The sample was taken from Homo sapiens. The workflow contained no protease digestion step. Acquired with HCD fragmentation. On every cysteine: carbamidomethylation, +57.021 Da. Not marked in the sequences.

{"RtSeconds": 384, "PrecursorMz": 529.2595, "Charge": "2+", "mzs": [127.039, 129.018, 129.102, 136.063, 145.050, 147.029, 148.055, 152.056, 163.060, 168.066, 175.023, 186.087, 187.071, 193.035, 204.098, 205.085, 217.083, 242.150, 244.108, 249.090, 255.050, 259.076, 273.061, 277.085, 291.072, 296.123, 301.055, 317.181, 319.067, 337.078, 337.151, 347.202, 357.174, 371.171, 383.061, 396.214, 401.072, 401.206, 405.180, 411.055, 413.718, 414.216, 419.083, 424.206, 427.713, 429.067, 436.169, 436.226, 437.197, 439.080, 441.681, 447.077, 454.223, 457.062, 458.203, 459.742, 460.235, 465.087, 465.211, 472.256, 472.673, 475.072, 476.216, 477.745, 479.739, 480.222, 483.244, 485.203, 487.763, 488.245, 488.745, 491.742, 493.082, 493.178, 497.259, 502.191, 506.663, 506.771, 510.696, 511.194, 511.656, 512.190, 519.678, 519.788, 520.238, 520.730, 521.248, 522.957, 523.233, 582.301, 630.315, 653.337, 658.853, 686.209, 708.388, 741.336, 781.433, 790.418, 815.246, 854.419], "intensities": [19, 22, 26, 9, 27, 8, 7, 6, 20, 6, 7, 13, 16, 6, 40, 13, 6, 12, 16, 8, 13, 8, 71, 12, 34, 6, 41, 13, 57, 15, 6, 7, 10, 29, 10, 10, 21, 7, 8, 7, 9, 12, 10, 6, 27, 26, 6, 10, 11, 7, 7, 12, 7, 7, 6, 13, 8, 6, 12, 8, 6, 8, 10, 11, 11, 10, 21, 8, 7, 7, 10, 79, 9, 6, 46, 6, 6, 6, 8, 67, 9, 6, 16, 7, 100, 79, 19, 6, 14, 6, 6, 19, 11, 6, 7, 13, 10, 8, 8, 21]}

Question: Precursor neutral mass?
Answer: 1056.504 Da, calculated as (m/z − 1.00728) × 2.

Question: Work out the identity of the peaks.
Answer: 186.09 is y2-H2O | 187.07 is y2-NH3 | 204.10 is y2 | 249.09 is a2 | 259.08 is b2-H2O | 277.09 is b2 | 317.18 is y3 | 371.17 is b7++ | 405.18 is b3 | 427.71 is b8++ | 436.23 is y4-H2O | 458.20 is b4-H2O | 476.22 is b4 | 491.74 is b9++ | 497.26 is precursor-CH4SO++ | 582.30 is y6 | 653.34 is y7 | 741.34 is b7 | 781.43 is y8 | 790.42 is b8-CH4SO | 854.42 is b8

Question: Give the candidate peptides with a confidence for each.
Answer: M(+15.99)EKAGAHLQG (99%)

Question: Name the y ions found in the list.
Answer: y2, y3, y6, y7 and y8.

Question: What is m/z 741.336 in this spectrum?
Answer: You are looking at b7 at m/z 741.336, which corresponds to the first 7 residues (MEKAGAH), charge 1+.

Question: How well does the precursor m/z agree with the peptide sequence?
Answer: The calculated value is m/z 529.2584, and the resulting error is +2.1 ppm.

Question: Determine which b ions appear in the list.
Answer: b2, b3, b4, b7, b8 and b9.